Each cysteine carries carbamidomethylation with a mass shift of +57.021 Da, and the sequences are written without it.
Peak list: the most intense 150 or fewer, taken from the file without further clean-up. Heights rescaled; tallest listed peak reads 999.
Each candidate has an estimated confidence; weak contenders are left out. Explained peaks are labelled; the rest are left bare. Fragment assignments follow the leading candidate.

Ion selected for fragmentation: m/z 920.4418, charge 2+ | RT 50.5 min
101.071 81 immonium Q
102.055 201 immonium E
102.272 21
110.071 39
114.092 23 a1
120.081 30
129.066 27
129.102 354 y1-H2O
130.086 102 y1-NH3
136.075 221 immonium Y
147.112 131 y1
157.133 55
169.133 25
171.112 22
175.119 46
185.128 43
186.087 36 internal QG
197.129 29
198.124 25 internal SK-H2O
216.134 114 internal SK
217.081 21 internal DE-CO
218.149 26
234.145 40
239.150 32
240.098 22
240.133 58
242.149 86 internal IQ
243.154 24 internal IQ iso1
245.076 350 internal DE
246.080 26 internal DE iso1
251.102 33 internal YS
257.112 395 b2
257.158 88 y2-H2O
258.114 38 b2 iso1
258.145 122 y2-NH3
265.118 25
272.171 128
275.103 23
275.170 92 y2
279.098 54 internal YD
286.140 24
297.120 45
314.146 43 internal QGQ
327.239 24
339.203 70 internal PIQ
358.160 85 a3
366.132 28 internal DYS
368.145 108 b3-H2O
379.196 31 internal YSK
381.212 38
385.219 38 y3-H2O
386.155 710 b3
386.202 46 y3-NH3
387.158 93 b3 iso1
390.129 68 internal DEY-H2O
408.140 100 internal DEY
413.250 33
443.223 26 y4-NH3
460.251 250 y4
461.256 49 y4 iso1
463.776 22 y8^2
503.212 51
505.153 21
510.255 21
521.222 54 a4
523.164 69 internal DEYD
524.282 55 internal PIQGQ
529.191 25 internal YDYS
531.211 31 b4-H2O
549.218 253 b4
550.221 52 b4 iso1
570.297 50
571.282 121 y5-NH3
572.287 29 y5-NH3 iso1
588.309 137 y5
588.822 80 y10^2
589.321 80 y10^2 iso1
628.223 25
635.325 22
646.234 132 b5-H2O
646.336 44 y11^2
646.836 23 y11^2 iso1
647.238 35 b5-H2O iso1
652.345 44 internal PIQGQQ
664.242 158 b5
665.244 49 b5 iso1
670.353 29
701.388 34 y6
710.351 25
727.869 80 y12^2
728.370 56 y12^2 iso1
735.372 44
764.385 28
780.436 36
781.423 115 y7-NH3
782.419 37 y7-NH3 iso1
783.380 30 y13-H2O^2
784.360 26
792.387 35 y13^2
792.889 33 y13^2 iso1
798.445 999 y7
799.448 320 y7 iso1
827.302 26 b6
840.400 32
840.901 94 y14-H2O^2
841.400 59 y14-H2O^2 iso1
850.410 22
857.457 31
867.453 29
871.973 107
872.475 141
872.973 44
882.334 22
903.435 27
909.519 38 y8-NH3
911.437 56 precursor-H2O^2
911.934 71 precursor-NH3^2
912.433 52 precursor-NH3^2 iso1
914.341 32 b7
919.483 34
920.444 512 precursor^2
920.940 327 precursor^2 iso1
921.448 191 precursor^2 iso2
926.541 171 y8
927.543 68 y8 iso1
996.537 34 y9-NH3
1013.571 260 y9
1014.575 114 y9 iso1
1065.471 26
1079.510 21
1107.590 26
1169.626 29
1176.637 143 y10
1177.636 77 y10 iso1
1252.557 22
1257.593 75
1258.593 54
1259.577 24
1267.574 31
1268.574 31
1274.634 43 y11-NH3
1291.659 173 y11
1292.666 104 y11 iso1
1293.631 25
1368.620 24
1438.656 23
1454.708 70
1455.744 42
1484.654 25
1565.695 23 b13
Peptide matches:
- [Formyl]-IDEYDYSKPIQGQQK	probable, 85%
Mods: formylation on the N-terminus; Precursor mass error: +0.2 ppm; Share of listed intensity explained: 82%; Cleavages seen: 12 of 14; Protein match: Succinate dehydrogenase [ubiquinone] flavoprotein subunit, mitochondrial (SDHA, P31040)

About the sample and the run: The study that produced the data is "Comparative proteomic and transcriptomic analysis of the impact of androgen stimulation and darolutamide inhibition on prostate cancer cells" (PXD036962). Material from Homo sapiens was analysed. Experimental condition: strain: VCaP; material: prostate cancer cell line. Cleaved with trypsin. How were the spectra acquired? On Q Exactive Plus, using HCD.